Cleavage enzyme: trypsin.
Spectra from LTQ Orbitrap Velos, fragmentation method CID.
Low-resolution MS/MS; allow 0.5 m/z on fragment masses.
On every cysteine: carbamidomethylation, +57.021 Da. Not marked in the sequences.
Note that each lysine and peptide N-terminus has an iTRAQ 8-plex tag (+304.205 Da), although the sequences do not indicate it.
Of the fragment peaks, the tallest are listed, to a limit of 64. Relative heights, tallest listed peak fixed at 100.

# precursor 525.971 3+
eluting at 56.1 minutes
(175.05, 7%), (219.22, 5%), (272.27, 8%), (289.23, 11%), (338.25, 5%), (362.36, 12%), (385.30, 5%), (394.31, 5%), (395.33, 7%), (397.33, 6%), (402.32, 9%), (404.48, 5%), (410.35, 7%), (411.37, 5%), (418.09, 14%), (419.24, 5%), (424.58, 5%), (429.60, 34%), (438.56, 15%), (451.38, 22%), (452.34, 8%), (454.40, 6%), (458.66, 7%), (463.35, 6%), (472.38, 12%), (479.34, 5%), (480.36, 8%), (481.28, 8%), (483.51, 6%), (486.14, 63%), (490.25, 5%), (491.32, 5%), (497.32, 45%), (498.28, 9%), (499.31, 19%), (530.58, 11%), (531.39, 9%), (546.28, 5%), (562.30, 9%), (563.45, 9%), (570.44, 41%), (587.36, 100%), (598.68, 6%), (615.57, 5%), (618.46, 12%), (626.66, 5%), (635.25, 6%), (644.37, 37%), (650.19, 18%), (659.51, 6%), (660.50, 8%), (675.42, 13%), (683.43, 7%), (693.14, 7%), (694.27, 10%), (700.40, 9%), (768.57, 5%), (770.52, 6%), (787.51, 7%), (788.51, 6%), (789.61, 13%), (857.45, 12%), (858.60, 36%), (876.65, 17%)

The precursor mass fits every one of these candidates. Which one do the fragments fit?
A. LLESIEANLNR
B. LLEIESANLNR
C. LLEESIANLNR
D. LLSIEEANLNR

LLEESIANLNR, candidate C.

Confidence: very high
Peak assignments: 175.05: y1, 289.23: y2, 394.31: y7^2, 402.32: y3, 499.31: y4-17, 587.36: y5, 644.37: b9^2, 660.50: b3, 700.40: y6, 787.51: y7, 789.61: b4, 858.60: b5-18, 876.65: b5